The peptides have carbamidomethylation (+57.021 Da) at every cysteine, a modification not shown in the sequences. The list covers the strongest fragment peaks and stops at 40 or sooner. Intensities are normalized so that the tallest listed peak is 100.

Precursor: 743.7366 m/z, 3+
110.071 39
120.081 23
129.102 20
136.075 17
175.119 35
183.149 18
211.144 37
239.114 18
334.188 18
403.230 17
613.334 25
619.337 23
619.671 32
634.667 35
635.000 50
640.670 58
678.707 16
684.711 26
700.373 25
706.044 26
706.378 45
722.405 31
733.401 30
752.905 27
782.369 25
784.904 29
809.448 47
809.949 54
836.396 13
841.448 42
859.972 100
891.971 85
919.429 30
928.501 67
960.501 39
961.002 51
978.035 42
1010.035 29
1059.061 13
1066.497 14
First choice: IPVHTLNAAYM[Oxidation]IRPGIGYAR (90%)
Mods: oxidation on M11; Calculated monoisotopic mass: 2228.1888 Da; Precursor error: -0.4 ppm; Precursor neutral mass: 2228.188 Da
Annotation:
- 110.071: H immonium
- 136.075: Y immonium
- 175.119: y1
- 183.149: a2
- 211.144: b2
- 334.188: int. PVH
- 640.670: y17+++
- 706.044: y19+++
- 706.378: y19+++ 13C
- 722.405: precursor-CH4SO+++
- 733.401: y7
- 752.905: y14-CH4SO++
- 784.904: y14++
- 809.448: y15-CH4SO++
- 809.949: y15-CH4SO++ 13C
- 841.448: y15++
- 859.972: y16-CH4SO++
- 891.971: y16++
- 928.501: y17-CH4SO++
- 960.501: y17++
- 961.002: y17++ 13C
- 978.035: y18-CH4SO++
- 1010.035: y18++
Probably co-isolated: SAFNFHTYDIDR/2 at m/z 743.34, with y3 403.230, y6 782.369, y7 919.429, y8 1066.497

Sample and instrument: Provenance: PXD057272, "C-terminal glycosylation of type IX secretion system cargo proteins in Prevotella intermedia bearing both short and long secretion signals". Sample species: Prevotella intermedia ATCC 25611 = DSM 20706. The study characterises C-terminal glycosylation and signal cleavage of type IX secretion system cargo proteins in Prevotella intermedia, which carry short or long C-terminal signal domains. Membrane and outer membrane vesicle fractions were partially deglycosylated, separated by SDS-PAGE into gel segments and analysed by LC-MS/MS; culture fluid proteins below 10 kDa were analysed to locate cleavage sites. Recorded for this sample: strain: ATCC 25611; medium: brain-heart infusion and tryptic soy broth with hemin, vitamin K and cysteine; time: 24 h growth. Proteins were subjected to digestion with trypsin. Source instrument: Orbitrap Fusion Lumos.